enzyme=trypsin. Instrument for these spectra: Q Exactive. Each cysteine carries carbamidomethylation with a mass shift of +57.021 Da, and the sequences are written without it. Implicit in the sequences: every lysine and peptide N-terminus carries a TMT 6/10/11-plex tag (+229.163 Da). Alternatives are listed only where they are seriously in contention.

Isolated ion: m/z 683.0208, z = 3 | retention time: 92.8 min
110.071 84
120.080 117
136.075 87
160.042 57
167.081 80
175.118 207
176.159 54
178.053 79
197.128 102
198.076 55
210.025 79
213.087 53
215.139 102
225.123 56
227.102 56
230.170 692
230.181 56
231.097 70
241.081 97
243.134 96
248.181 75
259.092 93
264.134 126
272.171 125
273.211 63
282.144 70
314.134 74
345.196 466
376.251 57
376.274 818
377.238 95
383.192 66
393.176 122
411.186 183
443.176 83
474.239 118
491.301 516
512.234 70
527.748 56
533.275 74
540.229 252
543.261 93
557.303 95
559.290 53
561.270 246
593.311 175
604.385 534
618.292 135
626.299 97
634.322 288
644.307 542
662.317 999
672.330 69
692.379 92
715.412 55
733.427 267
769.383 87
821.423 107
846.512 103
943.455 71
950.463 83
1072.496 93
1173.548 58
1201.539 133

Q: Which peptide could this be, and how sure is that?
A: N(+0.98)ESTPPSEELELDK, probability 99%

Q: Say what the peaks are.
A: 215.139 = internal EL-CO, 225.123 = internal EL-H2O, 230.170 = cleaved tag, 231.097 = internal EE-CO, 241.081 = internal EE-H2O, 243.134 = internal EL, 259.092 = internal EE, 264.134 = internal PPS-H2O, 282.144 = internal PPS, 314.134 = internal PSE, 345.196 = b1, 376.274 = y1, 383.192 = internal STPP, 411.186 = internal PPSE, 443.176 = internal PSEE, 474.239 = b2, 491.301 = y2, 533.275 = a3, 540.229 = internal PPSEE, 543.261 = b3-H2O, 561.270 = b3, 604.385 = y3, 634.322 = a4, 644.307 = b4-H2O, 662.317 = b4, 715.412 = y4-H2O, 733.427 = y4, 846.512 = y5, 943.455 = b7, 1072.496 = b8, 1173.548 = a9, 1201.539 = b9

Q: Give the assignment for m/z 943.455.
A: At m/z 943.455 the ion is b7, which denotes the first 7 residues (NESTPPS), charge 1+.

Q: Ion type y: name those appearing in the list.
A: y1, y2, y3, y4 and y5.

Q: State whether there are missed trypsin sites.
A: It has none.